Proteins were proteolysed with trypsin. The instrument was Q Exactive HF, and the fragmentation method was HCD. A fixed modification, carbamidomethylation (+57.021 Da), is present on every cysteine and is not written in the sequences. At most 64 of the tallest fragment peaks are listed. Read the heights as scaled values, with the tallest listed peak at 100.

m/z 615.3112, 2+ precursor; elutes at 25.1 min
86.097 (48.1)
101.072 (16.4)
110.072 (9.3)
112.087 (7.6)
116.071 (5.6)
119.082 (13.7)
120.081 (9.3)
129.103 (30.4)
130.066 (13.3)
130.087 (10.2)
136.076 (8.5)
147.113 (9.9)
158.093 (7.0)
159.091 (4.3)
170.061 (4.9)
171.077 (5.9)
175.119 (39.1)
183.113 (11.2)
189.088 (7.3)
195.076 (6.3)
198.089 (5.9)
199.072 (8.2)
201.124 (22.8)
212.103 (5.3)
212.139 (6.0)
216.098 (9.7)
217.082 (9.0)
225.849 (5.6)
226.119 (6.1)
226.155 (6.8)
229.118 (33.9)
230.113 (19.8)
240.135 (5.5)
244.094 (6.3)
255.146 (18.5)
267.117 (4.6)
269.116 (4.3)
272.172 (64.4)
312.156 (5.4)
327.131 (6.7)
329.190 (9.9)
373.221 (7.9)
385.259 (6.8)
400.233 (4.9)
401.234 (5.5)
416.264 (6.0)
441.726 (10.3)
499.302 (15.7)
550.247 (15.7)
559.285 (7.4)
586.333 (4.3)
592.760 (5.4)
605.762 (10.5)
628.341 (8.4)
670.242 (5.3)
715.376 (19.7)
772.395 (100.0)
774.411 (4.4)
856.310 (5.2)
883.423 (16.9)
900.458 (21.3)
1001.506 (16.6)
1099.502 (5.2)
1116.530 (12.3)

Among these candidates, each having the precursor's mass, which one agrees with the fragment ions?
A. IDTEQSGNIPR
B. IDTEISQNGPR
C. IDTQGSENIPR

Selected: C, IDTQGSENIPR. Matched b and y fragment ions: 8 for A, 7 for B and 11 for C.

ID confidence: 0.99
Fragment annotation: 175.119 (y1); 272.172 (y2); 385.259 (y3); 499.302 (y4); 628.341 (y5); 715.376 (y6); 772.395 (y7); 900.458 (y8); 1001.506 (y9); 1116.530 (y10); 229.118 (b2); 158.093 (y1-NH3); 255.146 (y2-NH3); 883.423 (y8-NH3); 441.726 (y8-H2O++); 1099.502 (y10-NH3); 312.156 (b3-H2O); 201.124 (a2); 189.088 (int DT-CO); 199.072 (int DT-H2O); 212.103 (int TQ-H2O); 216.098 (int EN-CO); 217.082 (int DT); 230.113 (int TQ); 244.094 (int EN); 86.097 (imm L/I); 101.072 (imm Q); 112.087 (imm R-NH3)